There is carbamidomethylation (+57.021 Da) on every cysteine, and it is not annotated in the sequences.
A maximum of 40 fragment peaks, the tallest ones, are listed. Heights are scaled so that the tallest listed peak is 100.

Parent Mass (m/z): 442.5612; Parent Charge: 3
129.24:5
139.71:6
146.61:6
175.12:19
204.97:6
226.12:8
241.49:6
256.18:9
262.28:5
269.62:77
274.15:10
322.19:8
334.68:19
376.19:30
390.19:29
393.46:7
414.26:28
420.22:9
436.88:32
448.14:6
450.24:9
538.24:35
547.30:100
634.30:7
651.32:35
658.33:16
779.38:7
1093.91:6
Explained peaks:
ion	m/z
y1+	175.12
y2+	322.19
y3+	450.24
y4+	547.30
y4++	274.15
b4+	538.24
b4++	269.62
b5+	651.32
b6+	779.38
b6++	390.19
y5-NH3+	658.33
precursor-NH3+++	436.88
internal QP	226.12
Putative IDs:
1. HREDIQPQFR (0.99)
Mods: none | Elemental formula: C57H88N20O17 | Error: -1.4 ppm | Order taken from the database: H1-D4

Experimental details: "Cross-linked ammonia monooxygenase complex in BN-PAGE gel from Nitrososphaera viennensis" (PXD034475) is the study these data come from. Source species: Nitrososphaera viennensis EN76. Recorded for this sample: strain: EN76; material: membrane protein complex (ammonia monooxygenase band); treatment: DSSO cross-linking; medium: freshwater medium with ammonium chloride and pyruvate, continuous culture; extract: DDM membrane extract, BN-PAGE band 7. Protease: trypsin. Recorded with HCD fragmentation (instrument: Q Exactive HF).